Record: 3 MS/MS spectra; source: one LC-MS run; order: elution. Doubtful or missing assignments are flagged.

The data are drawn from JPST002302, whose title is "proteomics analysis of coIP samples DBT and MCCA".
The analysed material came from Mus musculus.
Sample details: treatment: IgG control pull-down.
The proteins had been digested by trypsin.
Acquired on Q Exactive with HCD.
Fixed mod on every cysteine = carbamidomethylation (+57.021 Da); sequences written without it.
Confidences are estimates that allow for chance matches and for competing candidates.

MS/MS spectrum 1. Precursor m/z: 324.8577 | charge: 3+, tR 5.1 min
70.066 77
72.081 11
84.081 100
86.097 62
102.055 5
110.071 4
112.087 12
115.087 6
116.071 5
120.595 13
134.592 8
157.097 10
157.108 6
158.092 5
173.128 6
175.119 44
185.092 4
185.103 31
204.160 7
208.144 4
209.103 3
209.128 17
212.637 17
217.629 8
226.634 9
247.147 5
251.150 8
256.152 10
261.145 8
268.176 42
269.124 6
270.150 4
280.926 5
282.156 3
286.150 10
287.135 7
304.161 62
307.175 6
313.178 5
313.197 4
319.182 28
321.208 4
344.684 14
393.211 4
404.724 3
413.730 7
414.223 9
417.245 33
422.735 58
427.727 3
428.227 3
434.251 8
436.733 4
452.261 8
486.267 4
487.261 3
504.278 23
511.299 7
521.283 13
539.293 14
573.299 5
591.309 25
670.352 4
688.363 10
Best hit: [Delta:H(2)C(2)]-AKSRSLER (prob. 0.90)
Annotation: 70.07 a(1), 84.08 K-NH3 immonium, 86.10 L/I immonium, 102.06 E immonium, 112.09 R-NH3 immonium, 157.10 b(3)^2, 157.11 y(1)-H2O, 158.09 y(1)-NH3, 175.12 y(1), 208.14 b(2)-H2O, 209.13 y(3)^2, 226.63 b(4)-NH3^2, 270.15 b(5)-NH3^2, 286.15 y(2)-H2O, 287.14 y(2)-NH3, 304.16 y(2), 319.18 precursor-NH3^3, 417.25 y(3), 452.26 b(4)-NH3, 486.27 y(4)-H2O, 504.28 y(4), 539.29 b(5)-NH3

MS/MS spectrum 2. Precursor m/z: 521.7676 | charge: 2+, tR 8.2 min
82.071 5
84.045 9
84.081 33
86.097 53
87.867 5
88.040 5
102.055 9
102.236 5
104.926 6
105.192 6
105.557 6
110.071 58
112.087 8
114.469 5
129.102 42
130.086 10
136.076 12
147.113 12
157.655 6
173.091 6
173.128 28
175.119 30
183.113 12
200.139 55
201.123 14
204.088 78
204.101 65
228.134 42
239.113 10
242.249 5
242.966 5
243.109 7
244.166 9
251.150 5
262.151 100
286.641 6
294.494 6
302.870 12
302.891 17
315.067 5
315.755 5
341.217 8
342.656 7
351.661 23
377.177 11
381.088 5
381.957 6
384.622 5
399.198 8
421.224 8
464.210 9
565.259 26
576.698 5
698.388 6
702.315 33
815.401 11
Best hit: NLIHTSN[Deamidated]SR (prob. 0.99)
Annotation: 86.10 L/I immonium, 110.07 H immonium, 112.09 R-NH3 immonium, 175.12 y(1), 200.14 a(2), 228.13 b(2), 239.11 int. HT, 251.15 int. IH, 262.15 y(2), 341.22 b(3), 342.66 y(6)-H2O^2, 351.66 y(6)^2, 377.18 y(3), 399.20 y(7)-H2O^2, 464.21 y(4), 565.26 y(5), 702.32 y(6), 815.40 y(7)

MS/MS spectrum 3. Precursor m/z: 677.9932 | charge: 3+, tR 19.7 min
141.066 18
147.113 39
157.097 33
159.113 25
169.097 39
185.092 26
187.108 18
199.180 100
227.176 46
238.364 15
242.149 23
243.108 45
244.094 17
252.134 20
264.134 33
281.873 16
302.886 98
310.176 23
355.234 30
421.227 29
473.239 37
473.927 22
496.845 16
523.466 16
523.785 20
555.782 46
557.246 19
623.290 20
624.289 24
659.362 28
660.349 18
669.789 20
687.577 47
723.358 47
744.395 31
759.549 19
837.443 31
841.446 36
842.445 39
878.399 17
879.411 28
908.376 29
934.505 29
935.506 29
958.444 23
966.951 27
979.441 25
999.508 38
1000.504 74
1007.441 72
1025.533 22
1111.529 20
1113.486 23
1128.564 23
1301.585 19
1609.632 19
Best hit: VSAENAAGVGEPSPATVYYK with a sodium ion in place of a proton (+21.982 Da) (unlocalised) (prob. 0.40)
Annotation: 147.11 y(1), 159.11 a(2), 169.10 b(2)-H2O, 187.11 b(2), 310.18 y(2), 421.23 y(7)^2, 473.24 y(3), 744.40 y(6), 841.45 y(7), 878.40 b(10), 879.41 y(17)-NH3^2, 958.44 y(19)-NH3^2, 966.95 y(19)^2, 979.44 a(11), 1007.44 b(11), 1025.53 y(9)